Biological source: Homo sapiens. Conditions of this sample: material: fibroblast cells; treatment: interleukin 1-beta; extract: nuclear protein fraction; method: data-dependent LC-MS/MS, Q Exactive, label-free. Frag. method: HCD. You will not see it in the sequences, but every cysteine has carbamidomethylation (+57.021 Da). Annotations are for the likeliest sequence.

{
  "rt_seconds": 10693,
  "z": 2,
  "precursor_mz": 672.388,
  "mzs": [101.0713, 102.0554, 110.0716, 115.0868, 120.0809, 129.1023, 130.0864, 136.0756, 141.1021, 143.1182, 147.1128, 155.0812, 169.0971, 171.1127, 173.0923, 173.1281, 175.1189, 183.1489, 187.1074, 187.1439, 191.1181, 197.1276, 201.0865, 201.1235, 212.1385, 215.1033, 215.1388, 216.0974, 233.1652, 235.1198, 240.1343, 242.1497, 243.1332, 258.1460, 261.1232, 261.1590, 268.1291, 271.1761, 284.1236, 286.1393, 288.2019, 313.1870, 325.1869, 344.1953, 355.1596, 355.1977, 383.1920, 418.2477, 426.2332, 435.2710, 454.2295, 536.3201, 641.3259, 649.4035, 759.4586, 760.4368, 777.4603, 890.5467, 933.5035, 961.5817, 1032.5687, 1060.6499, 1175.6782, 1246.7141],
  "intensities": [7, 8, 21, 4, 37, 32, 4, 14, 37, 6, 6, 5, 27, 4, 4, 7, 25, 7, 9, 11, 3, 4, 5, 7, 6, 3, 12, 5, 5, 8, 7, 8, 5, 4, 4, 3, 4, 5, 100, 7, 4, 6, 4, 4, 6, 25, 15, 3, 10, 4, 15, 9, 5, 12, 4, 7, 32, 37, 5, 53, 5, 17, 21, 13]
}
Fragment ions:
y1	175.1189
y2	288.2019
y3	435.2710
y4	536.3201
y5	649.4035
y6	777.4603
y7	890.5467
y8	961.5817
y9	1060.6499
y10	1175.6782
y11	1246.7141
b2	169.0971
b3	284.1236
b4	383.1920
b5	454.2295
y2-NH3	271.1761
y3-NH3	418.2477
y6-NH3	760.4368
a2	141.1021
a4	355.1977
a5	426.2332
internal VA-CO	143.1182
internal VA	171.1127
internal DV-CO	187.1074
internal LT-CO	187.1439
internal LT-H2O	197.1276
internal DV	215.1033
internal LT	215.1388
internal FL-CO	233.1652
internal IQ	242.1497
internal FL	261.1590
internal ADV	286.1393
internal AIQ	313.1870
imm Q	101.0713
imm F	120.0809
Leading candidate: PADVAIQLTFLR
Assignment confidence: 0.99
Elemental formula: C62H102N16O17 | Calculated mass: 1342.7609 Da | Bond coverage: 11 of 11 | Organism: Homo sapiens | Order not shown by the fragments: none